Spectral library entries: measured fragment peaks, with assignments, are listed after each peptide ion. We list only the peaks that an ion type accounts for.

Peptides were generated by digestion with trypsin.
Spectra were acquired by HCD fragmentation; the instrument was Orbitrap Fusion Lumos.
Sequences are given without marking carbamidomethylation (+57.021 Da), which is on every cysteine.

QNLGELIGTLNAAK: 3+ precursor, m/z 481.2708
129.102;6% [y_1-H2O] 147.112;11% [y_1] 186.087;7% [int(NA)]
218.148;8% [y_2] 228.134;9% [int(NL)] 243.108;11% [b_2]
395.204;10% [b_4-H2O] 403.231;17% [y_4] 516.313;19% [y_5]
524.246;31% [b_5-H2O] 525.232;11% [b_5-NH3] 542.258;22% [b_5]
617.360;18% [y_6] 627.346;10% [a_6] 637.327;15% [b_6-H2O]
638.317;22% [b_6-NH3] 655.339;35% [b_6] 656.371;27% [y_7-H2O]
674.382;100% [y_7] 769.455;9% [y_8-H2O] 787.469;14% [y_8]
Confidence: 0.99

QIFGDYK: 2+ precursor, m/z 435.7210
120.081;100% [imm(F)] 129.102;54% [y_1-H2O] 130.086;19% [y_1-NH3]
136.075;27% [imm(Y)] 147.112;43% [y_1] 214.155;29% [a_2]
224.139;22% [b_2-H2O] 242.150;6% [b_2] 292.164;9% [y_2-H2O]
310.176;80% [y_2] 315.150;14% [y_5++] 320.124;23% [int(FGD)]
426.717;16% [prec-H2O++] 482.224;35% [y_4] 543.256;32% [b_5-H2O]
629.292;57% [y_5]
Confidence: 0.98